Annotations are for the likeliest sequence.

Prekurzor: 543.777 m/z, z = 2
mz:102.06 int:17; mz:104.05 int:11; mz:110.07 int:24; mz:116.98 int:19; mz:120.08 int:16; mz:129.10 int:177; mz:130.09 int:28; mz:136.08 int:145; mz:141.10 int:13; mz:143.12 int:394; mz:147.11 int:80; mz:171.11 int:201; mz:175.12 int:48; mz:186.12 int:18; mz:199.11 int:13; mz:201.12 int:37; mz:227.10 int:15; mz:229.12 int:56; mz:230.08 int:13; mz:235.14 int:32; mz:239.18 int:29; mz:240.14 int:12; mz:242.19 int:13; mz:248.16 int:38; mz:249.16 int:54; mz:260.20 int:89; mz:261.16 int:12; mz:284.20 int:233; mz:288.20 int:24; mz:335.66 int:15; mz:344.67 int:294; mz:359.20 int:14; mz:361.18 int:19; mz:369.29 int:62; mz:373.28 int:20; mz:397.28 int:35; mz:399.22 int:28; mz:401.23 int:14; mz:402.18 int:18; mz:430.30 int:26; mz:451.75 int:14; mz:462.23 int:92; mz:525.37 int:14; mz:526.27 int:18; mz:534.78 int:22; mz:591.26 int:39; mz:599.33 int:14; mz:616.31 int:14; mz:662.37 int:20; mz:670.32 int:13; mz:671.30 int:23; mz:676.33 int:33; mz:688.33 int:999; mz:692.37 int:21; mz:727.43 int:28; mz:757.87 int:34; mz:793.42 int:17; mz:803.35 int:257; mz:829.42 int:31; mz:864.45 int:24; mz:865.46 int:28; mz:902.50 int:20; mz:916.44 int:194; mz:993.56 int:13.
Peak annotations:
  175.12 y1 +R
  361.18 y3 +GE
  462.23 y4 +T
  688.33 y6 +PE
  344.67 y6++
  803.35 y7 +D
  402.18 y7++
  916.44 y8 +L
  171.11 b2 +GI
  284.20 b3 +L
  399.22 b4 +D
  670.32 y6-H2O
  671.30 y6-NH3
  335.66 y6-H2O++
  143.12 a2
  534.78 prec-H2O++
  199.11 internal-PE-CO
  201.12 internal-LD-CO
  227.10 internal-PE
  229.12 internal-LD
  102.06 imm(E)
Rank 1: GILDPETGER (confidence 0.99)
Modifications: none | Calculated monoisotopic mass: 1085.5353 Da | Matched intensity: 68% | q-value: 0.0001 | Protein: Phosphoribosylformylglycinamidine synthase subunit PurL (purL, Q6M0T9) | Organism: Methanococcus maripaludis

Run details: The study covers Nitratidesulfovibrio vulgaris str. Hildenborough and Methanococcus maripaludis S2. Conditions of this sample: treatment: monoculture; material: whole cells; medium: CCMA medium, anaerobic, 37 °C; time: stationary phase. Peptides were generated by digestion with trypsin. Spectra from Orbitrap Exploris 480, fragmentation method HCD.